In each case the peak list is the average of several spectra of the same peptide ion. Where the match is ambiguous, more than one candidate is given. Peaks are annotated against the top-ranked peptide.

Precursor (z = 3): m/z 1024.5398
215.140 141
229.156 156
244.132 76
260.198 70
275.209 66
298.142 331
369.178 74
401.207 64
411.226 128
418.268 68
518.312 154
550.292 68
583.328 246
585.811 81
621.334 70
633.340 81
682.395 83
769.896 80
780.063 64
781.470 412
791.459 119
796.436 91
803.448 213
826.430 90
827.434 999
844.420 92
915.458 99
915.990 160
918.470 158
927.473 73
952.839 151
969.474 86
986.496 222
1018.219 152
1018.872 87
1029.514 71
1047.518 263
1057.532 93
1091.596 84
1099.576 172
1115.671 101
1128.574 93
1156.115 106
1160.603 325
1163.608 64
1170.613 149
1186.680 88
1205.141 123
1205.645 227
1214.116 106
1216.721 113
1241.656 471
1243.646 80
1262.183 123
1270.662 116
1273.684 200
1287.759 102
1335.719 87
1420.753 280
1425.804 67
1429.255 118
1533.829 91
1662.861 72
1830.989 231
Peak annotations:
- y2, 275.209
- y4, 518.312
- y5, 633.340
- y7, 803.448
- y8, 918.470
- y9, 1047.518
- y10, 1160.603
- y11, 1273.684
- y12, 1420.753
- y13, 1533.829
- y14, 1662.861
- y16, 1830.989
- y16^2+, 915.990
- b8, 844.420
- b9, 915.458
- b10, 986.496
- b11, 1099.576
- b11^2+, 550.292
- b12, 1170.613
- b12^2+, 585.811
- b13, 1241.656
- b13^2+, 621.334
- b16^2+, 769.896
- b17^2+, 826.430
- b23^2+, 1163.608
- y9-18, 1029.514
- b10-17, 969.474
- precursor-17^3+, 1018.872
- internal DK, 244.132
- internal PAE, 298.142
- internal APAE, 369.178
- internal PAEI, 411.226
Possible identities:
- TSNNADKLAAIAAPAEIFLLEDGIDGWKK (near certain)
Mods: none
Backbone bonds with an ion: 18 of 28
Protein: Thiosulfate sulfurtransferase YgaP (ygaP, P55734)
Organism: Escherichia coli
Residues the ladder does not order: T1-L8, P14-A15, G26-W27

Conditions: The analysed material came from Escherichia coli. MS/MS fragmentation: HCD.